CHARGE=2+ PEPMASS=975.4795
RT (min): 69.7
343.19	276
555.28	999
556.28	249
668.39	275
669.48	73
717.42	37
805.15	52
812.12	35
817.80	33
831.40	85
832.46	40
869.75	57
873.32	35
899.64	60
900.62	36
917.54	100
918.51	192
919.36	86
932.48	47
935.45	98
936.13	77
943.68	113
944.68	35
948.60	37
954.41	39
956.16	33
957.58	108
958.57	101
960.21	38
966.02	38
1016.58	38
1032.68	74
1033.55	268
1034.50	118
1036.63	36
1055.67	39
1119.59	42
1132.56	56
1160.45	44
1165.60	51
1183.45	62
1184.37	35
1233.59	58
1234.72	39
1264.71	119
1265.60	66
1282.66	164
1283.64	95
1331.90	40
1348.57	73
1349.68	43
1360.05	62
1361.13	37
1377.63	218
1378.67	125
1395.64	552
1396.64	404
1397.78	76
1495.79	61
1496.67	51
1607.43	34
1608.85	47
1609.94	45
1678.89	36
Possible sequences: {"IVELM[+15.9949]DTVDSYIPDPAR": "confident, 99%"}
Modified residues: oxidation on M5
Calculated mass: 1948.9452 Da
Mass error: -0.4 ppm
Intensity explained: 75%
Backbone bonds with an ion: 11 of 16
From protein: Elongation factor Tu (tuf, A0A1M5ZS90)
Residues: 190-206
Species: Butyrivibrio fibrisolvens
Measured neutral mass: 1948.944 Da
Residues the ladder does not order: I1-E3, P13-D14, P15-R17
Matched peaks:
ion	m/z
y3	343.19
y5	555.28
y5 isotope	556.28
y6	668.39
y6 isotope	669.48
b6	717.42
y14²⁺	805.15
y7	831.40
y7 isotope	832.46
b8	917.54
y8	918.51
y8 isotope	919.36
y9-NH3	1016.58
y9	1033.55
y9 isotope	1034.50
b10	1119.59
y10	1132.56
y11	1233.59
y11 isotope	1234.72
b11-H2O	1264.71
b11	1282.66
b11 isotope	1283.64
y12	1348.57
y12 isotope	1349.68
b12-H2O	1377.63
b12-H2O isotope	1378.67
b12	1395.64
b12 isotope	1396.64
y13	1495.79
y13 isotope	1496.67
y14	1608.85
y14 isotope	1609.94

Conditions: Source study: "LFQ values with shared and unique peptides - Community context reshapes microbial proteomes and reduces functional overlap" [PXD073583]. The sample: medium: YCFA medium. Proteins were proteolysed with trypsin. Ion dissociation was performed by CID. MS2 resolution: low (0.5 m/z tolerance).